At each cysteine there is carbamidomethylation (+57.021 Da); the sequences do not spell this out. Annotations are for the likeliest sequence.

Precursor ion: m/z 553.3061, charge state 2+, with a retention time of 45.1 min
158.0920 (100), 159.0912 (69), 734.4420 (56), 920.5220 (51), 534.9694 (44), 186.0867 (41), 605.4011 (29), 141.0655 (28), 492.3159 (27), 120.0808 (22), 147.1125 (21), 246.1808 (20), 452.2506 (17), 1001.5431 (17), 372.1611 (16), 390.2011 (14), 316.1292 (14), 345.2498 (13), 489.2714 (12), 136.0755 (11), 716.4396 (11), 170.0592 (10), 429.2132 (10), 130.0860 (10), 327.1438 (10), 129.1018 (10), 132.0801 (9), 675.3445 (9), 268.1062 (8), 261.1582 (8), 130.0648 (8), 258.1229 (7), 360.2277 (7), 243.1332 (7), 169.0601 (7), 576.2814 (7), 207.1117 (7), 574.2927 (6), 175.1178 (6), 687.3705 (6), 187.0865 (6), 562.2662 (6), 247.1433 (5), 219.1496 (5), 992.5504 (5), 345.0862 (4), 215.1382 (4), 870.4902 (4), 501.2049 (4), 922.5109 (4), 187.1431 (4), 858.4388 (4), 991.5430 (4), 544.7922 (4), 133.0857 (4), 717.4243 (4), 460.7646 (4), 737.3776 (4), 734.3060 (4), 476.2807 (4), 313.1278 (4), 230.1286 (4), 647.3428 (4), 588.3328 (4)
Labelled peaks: 120.0808 is imm. F, 129.1018 is y1-H2O, 130.0860 is y1-NH3, 147.1125 is y1, 158.0920 is a2, 159.0912 is imm. W, 169.0601 is b2-NH3, 186.0867 is b2, 215.1382 is int. EI-CO, 219.1496 is int. FV-CO, 230.1286 is int. AW-CO, 243.1332 is int. EI, 246.1808 is y2, 247.1433 is int. FV, 258.1229 is int. AW, 261.1582 is int. IF, 316.1292 is int. WE, 345.2498 is y3, 360.2277 is int. IFV, 372.1611 is b3, 390.2011 is int. EIF, 429.2132 is int. WEI, 452.2506 is y7-NH3 2+, 460.7646 is y7 2+, 489.2714 is int. EIFV, 492.3159 is y4, 501.2049 is b4, 544.7922 is parent-NH3 2+, 576.2814 is int. WEIF, 605.4011 is y5, 734.4420 is y6, 920.5220 is y7
Likeliest peptide: NAWEIFVVK
Chance of being right: 0.99
Competing matches: none in contention
Calculated monoisotopic mass: 1104.5968 Da | Intensity explained: 70% | Cleavages seen: 7 of 8 | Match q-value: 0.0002 | Source protein: Serine protease SPPA, chloroplastic (SPPA, Q9C9C0) | Location: 102-110 | Observed mass: 1104.598 Da

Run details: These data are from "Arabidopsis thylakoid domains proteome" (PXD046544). The sample material stems from Arabidopsis thaliana. Sample conditions: strain: Col-0; genotype: wild type; material: thylakoid stroma lamellae fraction. Proteins were digested with trypsin. Spectra from Q Exactive, fragmentation method HCD.